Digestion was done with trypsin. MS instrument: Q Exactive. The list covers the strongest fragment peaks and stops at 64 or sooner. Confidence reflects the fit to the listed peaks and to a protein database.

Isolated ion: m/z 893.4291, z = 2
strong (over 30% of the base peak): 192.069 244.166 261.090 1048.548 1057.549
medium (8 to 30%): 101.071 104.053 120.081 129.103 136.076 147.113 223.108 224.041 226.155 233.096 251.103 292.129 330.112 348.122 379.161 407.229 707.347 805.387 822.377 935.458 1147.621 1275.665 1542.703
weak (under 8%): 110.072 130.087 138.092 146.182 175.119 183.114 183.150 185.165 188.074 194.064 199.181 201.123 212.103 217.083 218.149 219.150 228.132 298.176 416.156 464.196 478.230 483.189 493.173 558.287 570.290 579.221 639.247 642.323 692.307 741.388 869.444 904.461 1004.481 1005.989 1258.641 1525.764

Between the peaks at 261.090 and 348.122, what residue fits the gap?
Measured gap 87.032 versus residue mass 87.032: a match to serine (S).

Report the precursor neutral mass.
1784.844 Da, i.e. (m/z − 1.00728) × 2.

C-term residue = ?
Lysine (K).

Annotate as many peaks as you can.
101.071 is Q immonium | 104.053 is M immonium | 110.072 is H immonium | 129.103 is y1-H2O | 130.087 is y1-NH3 | 136.076 is Y immonium | 147.113 is y1 | 217.083 is int(ES) | 223.108 is int(SY-CO) | 226.155 is y2-H2O | 233.096 is a2 | 244.166 is y2 | 251.103 is int(SY) | 261.090 is b2 | 292.129 is int(YQ) | 330.112 is b3-H2O | 348.122 is b3 | 379.161 is int(SYQ) | 407.229 is y3 | 416.156 is int(DHY) | 464.196 is int(HYY) | 478.230 is int(SYQV) | 493.173 is b4-H2O | 570.290 is y4 | 579.221 is int(DHYY) | 639.247 is b5 | 707.347 is y5 | 822.377 is y6 | 935.458 is y7 | 1048.548 is y8 | 1147.621 is y9 | 1258.641 is y10-NH3 | 1275.665 is y10 | 1525.764 is y12 | 1542.703 is b12

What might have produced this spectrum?
MESYQVLLDHYYPK
Probability: 99%